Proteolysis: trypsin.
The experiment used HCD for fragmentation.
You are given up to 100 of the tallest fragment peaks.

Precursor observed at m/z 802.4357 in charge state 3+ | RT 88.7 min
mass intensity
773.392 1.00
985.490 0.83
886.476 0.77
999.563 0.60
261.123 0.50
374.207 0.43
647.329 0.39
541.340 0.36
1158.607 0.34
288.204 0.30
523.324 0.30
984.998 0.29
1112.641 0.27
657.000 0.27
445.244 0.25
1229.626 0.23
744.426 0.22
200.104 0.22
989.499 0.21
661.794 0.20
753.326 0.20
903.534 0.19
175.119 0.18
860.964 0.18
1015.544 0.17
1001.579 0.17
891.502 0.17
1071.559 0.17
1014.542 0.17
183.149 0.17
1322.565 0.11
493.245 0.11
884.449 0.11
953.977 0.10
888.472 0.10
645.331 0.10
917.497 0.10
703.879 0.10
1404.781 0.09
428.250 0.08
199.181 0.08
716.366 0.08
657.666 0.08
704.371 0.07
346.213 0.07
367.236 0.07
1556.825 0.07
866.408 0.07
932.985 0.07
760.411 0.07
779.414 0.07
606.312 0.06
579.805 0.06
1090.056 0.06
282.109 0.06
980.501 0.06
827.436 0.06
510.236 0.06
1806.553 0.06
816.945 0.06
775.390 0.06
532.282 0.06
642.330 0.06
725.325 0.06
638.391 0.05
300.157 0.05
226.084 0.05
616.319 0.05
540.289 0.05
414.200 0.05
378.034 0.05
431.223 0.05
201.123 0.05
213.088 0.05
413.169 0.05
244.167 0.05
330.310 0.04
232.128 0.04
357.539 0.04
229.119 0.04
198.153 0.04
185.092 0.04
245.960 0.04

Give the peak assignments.
y1+ +R	175.119
y2+ +I	288.204
y5+ +NQD	645.331
y6+ +A	716.366
y7+ +G	773.392
y8+ +L	886.476
y9+ +I	999.563
y10+ +I	1112.641
y16++	884.449
y17++ +P	932.985
b3+ +EGL	300.157
b4+ +K	428.250
b5+ +I	541.340
b6+ +P	638.391
b9+ +PPA	903.534
b12++ +M[Oxidation]NE	647.329
b13++ +I	703.879
b14++ +I	760.411
b15++ +L	816.945
b5-H2O+	523.324
PPPAM[Oxidation] internal	510.236

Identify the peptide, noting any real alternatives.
{"EGLKIPPPAM[Oxidation]NEIILGANQDIR": "99%"}

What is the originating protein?
Replication factor C subunit 1 (RFC1, P35251), residues 791 to 812.